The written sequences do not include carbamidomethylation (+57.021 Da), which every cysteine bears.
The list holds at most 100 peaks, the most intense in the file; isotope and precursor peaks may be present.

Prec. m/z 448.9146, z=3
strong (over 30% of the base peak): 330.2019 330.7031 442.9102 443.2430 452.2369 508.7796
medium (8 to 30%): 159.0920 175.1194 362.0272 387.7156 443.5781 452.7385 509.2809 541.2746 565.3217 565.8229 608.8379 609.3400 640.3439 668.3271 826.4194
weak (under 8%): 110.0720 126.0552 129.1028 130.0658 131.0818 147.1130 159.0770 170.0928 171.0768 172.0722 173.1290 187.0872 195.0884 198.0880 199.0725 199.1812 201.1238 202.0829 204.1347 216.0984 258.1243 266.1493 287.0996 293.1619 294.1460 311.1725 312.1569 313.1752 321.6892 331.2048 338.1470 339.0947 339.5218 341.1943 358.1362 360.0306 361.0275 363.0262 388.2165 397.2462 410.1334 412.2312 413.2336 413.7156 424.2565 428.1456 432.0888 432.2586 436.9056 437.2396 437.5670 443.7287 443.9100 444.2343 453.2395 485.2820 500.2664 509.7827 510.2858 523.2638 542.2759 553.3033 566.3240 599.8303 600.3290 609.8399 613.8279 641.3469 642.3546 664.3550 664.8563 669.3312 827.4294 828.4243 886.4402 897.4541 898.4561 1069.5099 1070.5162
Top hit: QSLIEDARKER (secure)
PTMs: none
Calculated monoisotopic mass: 1343.7157 Da
Mass error: +4.6 ppm
Backbone bonds with an ion: 8 of 10
Source protein: Tyrosine 3-monooxygenase (TH, P07101)
Location: 70-80
Organism: Homo sapiens
Observed mass: 1343.722 Da
Stretches of unproven order: A7-R8, K9-E10
Peaks accounted for:
m/z 173.1290: internal SL-CO
m/z 175.1194: y(1)
m/z 198.0880: b(2)-H2O
m/z 199.0725: b(2)-NH3
m/z 201.1238: internal SL
m/z 216.0984: b(2)
m/z 311.1725: b(3)-H2O
m/z 312.1569: b(3)-NH3
m/z 321.6892: y(5)-NH3++
m/z 330.2019: y(5)++
m/z 330.7031: y(5)++ isotope
m/z 331.2048: y(5)++ 2nd isotope
m/z 339.5218: y(8)+++
m/z 387.7156: y(6)++
m/z 388.2165: y(6)++ isotope
m/z 424.2565: b(4)-H2O
m/z 432.2586: y(3)
m/z 442.9102: precursor-H2O+++
m/z 443.2430: precursor-NH3+++
m/z 443.5781: precursor-NH3+++ isotope
m/z 443.7287: y(7)-NH3++
m/z 443.9100: precursor-NH3+++ 2nd isotope
m/z 444.2343: y(7)-NH3++ isotope
m/z 452.2369: y(7)++
m/z 452.7385: y(7)++ isotope
m/z 453.2395: y(7)++ 2nd isotope
m/z 485.2820: internal ARKE
m/z 500.2664: y(8)-NH3++
m/z 508.7796: y(8)++
m/z 509.2809: y(8)++ isotope
m/z 509.7827: y(8)++ 2nd isotope
m/z 510.2858: y(8)++ 3rd isotope
m/z 553.3033: b(5)-H2O
m/z 565.3217: y(9)++
m/z 565.8229: y(9)++ isotope
m/z 566.3240: y(9)++ 2nd isotope
m/z 599.8303: y(10)-H2O++
m/z 600.3290: y(10)-H2O++ isotope
m/z 608.8379: y(10)++
m/z 609.3400: y(10)++ isotope
m/z 609.8399: y(10)++ 2nd isotope
m/z 668.3271: b(6)-H2O
m/z 669.3312: b(6)-H2O isotope
m/z 886.4402: y(7)-NH3

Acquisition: Sampled organism(s): Homo sapiens. The digest was prepared with trypsin. Fragmentation technique: HCD.